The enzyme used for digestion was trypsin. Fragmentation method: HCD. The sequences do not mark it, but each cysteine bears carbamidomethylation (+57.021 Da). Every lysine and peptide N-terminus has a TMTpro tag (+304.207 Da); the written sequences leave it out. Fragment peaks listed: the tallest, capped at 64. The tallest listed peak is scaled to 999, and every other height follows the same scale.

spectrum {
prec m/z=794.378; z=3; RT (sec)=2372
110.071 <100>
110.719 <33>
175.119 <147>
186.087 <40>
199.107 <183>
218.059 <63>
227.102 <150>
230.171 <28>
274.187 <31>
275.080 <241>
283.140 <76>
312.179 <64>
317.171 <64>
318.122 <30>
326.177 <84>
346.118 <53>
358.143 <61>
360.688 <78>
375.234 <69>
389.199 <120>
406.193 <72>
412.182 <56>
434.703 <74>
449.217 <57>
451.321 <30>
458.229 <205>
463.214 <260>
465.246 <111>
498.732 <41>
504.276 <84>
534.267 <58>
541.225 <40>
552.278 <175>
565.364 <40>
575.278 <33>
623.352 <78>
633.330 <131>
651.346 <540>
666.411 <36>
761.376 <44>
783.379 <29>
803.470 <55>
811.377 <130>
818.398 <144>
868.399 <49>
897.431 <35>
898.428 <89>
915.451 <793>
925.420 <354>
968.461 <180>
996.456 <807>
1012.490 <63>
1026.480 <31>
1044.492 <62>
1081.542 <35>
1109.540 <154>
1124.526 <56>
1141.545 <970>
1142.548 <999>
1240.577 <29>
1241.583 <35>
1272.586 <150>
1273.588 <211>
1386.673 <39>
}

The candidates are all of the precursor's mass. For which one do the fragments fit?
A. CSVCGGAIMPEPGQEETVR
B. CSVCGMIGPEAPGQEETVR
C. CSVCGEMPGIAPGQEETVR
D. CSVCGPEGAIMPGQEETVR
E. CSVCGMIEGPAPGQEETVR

Option A, CSVCGGAIMPEPGQEETVR.

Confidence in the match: very high
Labelled peaks: 175.119 -> y1, 186.087 -> int(GQ), 199.107 -> int(PE-CO), 218.059 -> int(CG), 227.102 -> int(PE), 274.187 -> y2, 275.080 -> int(CGG), 283.140 -> int(PGQ), 346.118 -> int(CGGA), 358.143 -> int(MPE), 375.234 -> y3, 412.182 -> int(EPGQ), 458.229 -> y8++, 465.246 -> b1, 504.276 -> y4, 534.267 -> b2-H2O, 541.225 -> int(PGQEE), 552.278 -> b2, 623.352 -> a3, 651.346 -> b3, 761.376 -> y6, 783.379 -> a4, 811.377 -> b4, 818.398 -> y7, 868.399 -> b5, 898.428 -> y8-NH3, 915.451 -> y8, 925.420 -> b6, 968.461 -> a7, 996.456 -> b7, 1026.480 -> y9-H2O, 1044.492 -> y9, 1081.542 -> a8, 1109.540 -> b8, 1124.526 -> y10-NH3, 1141.545 -> y10, 1142.548 -> y10 iso1, 1240.577 -> b9, 1241.583 -> b9 iso1, 1272.586 -> y11, 1273.588 -> y11 iso1